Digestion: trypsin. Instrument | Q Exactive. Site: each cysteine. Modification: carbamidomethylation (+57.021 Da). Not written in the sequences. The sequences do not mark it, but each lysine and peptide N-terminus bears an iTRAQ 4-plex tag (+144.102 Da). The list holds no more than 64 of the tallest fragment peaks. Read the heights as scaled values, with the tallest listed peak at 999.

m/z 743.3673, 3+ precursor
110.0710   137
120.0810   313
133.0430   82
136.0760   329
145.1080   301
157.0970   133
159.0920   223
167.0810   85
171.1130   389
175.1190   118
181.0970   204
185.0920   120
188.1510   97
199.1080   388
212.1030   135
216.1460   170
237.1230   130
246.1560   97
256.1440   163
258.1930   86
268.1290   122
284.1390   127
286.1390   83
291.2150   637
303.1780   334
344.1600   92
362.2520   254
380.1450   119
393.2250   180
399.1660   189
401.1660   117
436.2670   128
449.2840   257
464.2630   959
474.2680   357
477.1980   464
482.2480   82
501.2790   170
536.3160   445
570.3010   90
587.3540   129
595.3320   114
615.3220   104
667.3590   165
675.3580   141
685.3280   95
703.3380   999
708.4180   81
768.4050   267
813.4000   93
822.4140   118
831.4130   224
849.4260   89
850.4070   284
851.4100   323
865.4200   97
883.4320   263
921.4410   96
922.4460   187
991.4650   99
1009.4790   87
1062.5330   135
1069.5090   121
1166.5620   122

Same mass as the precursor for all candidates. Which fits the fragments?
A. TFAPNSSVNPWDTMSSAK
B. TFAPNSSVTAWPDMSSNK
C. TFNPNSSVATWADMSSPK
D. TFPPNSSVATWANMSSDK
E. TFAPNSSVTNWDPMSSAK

Choice A, TFAPNSSVNPWDTMSSAK.

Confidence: 99%
Fragment ions: 120.08: imm. F; 145.11: intact tag; 159.09: imm. W; 246.16: b1; 291.22: y1; 362.25: y2; 393.23: b2; 399.17: internal PWD; 436.27: a3; 449.28: y3; 464.26: b3; 536.32: y4; 667.36: y5; 675.36: b5; 768.41: y6; 831.41: b7-H2O; 849.43: b7; 865.42: y7-H2O; 883.43: y7; 1062.53: b9; 1069.51: y8; 1166.56: y9